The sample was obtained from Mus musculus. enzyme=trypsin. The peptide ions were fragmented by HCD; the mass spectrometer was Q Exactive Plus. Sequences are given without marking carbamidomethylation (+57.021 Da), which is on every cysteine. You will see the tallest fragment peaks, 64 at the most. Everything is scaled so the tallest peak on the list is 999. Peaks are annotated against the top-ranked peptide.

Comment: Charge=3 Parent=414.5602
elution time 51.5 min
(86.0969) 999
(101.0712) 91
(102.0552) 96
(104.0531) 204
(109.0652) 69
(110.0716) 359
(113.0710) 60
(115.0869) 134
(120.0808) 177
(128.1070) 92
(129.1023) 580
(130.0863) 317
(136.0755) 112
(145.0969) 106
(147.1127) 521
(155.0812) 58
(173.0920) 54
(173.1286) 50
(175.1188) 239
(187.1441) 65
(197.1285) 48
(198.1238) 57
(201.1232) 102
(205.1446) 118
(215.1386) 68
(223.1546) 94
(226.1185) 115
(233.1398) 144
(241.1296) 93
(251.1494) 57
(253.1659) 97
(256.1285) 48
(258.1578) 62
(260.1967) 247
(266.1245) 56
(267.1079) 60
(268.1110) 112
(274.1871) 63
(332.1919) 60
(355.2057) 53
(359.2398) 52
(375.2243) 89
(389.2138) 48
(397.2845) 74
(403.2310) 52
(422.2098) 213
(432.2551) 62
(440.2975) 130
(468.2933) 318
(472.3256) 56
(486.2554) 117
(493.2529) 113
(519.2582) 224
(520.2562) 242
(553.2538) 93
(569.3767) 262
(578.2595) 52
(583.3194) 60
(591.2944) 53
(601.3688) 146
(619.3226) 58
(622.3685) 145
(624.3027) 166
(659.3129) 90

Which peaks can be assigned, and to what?
  86.10 immonium L/I
  104.05 immonium M
  129.10 y1-H2O
  130.09 y1-NH3
  147.11 y1
  241.13 b2-NH3
  256.13 int. PGT
  258.16 b2
  355.21 b3
  422.21 y4
  440.30 a4
  468.29 b4
  519.26 y5
  622.37 b6
  659.31 y7-H2O

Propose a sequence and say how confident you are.
TRPLPGTPSGMK (confidence 99%)

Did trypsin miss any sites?
There are none.

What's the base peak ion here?
Peak m/z 86.0969 -> immonium L/I: the immonium ion of leucine or isoleucine.

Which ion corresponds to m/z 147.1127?
The peak at m/z 147.1127 comes from y1, that is, the last residue (K), charge 1+.

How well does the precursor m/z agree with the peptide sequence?
A theoretical m/z of 414.5605 puts the error at -0.8 ppm.